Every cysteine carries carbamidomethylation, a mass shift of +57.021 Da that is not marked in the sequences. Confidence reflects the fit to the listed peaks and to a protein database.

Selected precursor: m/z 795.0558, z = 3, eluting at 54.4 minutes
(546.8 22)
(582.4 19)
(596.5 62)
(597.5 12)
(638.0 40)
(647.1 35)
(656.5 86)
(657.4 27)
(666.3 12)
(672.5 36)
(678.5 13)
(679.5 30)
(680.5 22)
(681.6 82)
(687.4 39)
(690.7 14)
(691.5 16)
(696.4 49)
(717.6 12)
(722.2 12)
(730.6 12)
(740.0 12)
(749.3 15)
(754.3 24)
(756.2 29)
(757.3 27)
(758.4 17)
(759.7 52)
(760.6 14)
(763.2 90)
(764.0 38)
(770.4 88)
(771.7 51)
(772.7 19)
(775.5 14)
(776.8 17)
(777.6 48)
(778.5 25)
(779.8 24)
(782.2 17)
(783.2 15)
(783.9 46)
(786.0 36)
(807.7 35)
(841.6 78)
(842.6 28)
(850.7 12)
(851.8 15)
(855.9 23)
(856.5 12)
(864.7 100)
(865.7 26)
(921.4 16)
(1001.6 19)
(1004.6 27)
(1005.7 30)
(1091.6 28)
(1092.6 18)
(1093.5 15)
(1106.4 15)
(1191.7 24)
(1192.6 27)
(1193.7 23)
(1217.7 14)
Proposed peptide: DSPLEHHLYVTSYANPGEVVR 0.90
Mods: none | Elemental formula: C106H159N29O34 | Calculated monoisotopic mass: 2382.1604 Da | Matched intensity: 36% | Bond coverage: 7 of 20 | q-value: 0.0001 | Protein match: Dipeptidyl peptidase 8 (Dpp8, Q80YA7) | Order taken from the database: D1-H6, H7-V10, P16-R21
Matched peaks: 656.5 y_6; 770.4 y_7; 841.6 y_8; 1004.6 y_9; 1091.6 y_10; 1192.6 y_11; 679.5 b_6; 1191.7 b_10; 596.5 b_10++; 647.1 b_11++; 690.7 b_12++; 807.7 b_14++; 864.7 b_15++; 657.4 y_6 iso1; 842.6 y_8 iso1; 1193.7 y_11 iso1

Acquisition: The sample is from Mus musculus. Sample details: run type: fraction series; material: brain; extract: whole proteome, in-gel tryptic digest; fraction: 5. The digest was prepared with trypsin. Fragment spectra were generated by CID and measured on LTQ Orbitrap. Fragment m/z values are accurate only to about 0.5.